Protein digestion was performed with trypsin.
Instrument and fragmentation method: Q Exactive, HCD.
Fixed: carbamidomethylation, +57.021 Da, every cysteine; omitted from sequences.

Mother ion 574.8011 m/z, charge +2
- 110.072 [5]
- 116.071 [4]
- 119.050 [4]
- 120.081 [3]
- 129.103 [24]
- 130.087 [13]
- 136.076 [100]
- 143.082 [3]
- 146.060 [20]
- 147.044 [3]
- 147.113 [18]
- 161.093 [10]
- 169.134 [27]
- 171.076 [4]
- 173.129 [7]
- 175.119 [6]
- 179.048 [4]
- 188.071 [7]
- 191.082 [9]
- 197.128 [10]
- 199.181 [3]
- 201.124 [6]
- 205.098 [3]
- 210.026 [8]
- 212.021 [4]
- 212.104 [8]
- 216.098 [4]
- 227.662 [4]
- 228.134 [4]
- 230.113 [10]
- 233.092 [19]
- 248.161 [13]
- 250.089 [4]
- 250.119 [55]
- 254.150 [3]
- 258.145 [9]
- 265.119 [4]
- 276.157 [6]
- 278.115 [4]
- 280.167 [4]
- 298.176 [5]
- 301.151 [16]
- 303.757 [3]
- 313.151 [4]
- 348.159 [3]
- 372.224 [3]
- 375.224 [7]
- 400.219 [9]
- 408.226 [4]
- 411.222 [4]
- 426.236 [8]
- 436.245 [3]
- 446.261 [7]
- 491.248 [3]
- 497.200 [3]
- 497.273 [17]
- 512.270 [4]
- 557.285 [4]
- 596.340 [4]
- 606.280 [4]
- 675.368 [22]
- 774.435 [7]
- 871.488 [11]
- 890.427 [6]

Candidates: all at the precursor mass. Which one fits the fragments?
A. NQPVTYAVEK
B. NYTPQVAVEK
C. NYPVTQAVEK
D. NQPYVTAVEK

The answer is C.

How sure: 99%
Fragment annotation:
129.10,y(1)-H2O
130.09,y(1)-NH3
136.08,immonium Y
147.11,y(1)
169.13,internal PV-CO
173.13,internal VT-CO
197.13,internal PV
201.12,internal VT
212.10,internal TQ-H2O
230.11,internal TQ
250.12,a(2)
258.15,y(2)-H2O
276.16,y(2)
278.12,b(2)
280.17,internal PVT-H2O
298.18,internal PVT
301.15,internal TQA
375.22,y(3)
400.22,internal VTQA
426.24,internal PVTQ
436.25,y(8)^2
446.26,y(4)
497.27,internal PVTQA
596.34,internal PVTQAV
675.37,y(6)
774.44,y(7)
871.49,y(8)